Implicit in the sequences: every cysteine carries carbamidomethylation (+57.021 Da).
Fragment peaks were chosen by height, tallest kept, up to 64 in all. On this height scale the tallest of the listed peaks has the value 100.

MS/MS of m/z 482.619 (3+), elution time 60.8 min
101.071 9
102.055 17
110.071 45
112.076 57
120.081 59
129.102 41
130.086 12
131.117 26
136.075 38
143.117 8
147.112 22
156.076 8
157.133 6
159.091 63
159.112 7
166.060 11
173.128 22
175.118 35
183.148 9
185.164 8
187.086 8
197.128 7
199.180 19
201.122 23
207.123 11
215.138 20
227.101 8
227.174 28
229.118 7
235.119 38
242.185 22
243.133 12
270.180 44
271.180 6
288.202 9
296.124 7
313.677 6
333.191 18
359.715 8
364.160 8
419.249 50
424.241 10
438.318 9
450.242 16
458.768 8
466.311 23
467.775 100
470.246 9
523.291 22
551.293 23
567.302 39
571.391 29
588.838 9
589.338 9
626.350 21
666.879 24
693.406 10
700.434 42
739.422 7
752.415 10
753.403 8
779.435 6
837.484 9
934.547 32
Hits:
  LK(fo)LEPHEGLLLR: 75%
  (fo)-LKLEPHEGLLLR: 10%
The fragments leave the site open.
Protein's organism: Homo sapiens
Measured neutral mass: 1444.835 Da
Fragment annotation for the leading candidate: y8 2+ (467.775) | y7 2+ (419.249) | imm H (110.071) | b2 (270.180) | y6 (700.434) | y1 (175.118) | y8 (934.547) | y5 (571.391) | y11 2+ (666.879) | a2 (242.185) | imm E (102.055) | y7 (837.484) | y10 2+ M+1 (589.338) | y10 2+ (588.838) | y2 (288.202) | y8-H2O 2+ (458.768) | int(EPH) (364.160)

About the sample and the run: The origin of the sample is Homo sapiens. Conditions of this sample: material: cells; treatment: bait: FLAG-S-USP46; extract: tandem affinity purification (anti-FLAG then S-protein). The digestion used trypsin. The fragmentation method was HCD, and the measurements were made on Q Exactive.